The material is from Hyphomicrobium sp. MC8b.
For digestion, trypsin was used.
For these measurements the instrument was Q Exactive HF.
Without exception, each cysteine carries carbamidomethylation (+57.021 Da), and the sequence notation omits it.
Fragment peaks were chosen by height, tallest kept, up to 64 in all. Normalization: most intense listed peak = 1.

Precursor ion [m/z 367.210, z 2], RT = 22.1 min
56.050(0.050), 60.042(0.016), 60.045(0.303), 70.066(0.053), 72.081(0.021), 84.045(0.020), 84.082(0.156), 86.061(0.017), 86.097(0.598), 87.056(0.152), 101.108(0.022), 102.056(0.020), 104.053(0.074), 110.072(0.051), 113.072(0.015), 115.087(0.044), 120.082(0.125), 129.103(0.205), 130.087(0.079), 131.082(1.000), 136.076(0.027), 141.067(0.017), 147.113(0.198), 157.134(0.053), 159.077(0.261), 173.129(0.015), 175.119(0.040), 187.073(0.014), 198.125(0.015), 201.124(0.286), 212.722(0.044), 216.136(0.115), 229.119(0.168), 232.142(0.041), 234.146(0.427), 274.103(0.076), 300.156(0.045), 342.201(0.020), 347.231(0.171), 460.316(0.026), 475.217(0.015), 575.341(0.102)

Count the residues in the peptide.
Its length is 7 residues.

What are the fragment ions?
y1+ 147.113
y2+ 234.146
y3+ 347.231
y4+ 460.316
y5+ 575.341
b2+ 159.077
b3+ 274.103
y1-H2O+ 129.103
y1-NH3+ 130.087
y2-H2O+ 216.136
b2-H2O+ 141.067
a1+ 60.045
a2+ 131.082
int LS-CO 173.129
int AD 187.073
int LS 201.124
int DI 229.119
int ADI 300.156
int DIL 342.201
K-NH3 immonium 84.082
L/I immonium 86.097
K immonium 101.108

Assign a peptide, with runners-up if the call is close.
1. SADILSK	very strong

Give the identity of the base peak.
m/z 131.082 is identified as a2+, representing the first 2 residues (SA), charge 1+, minus CO.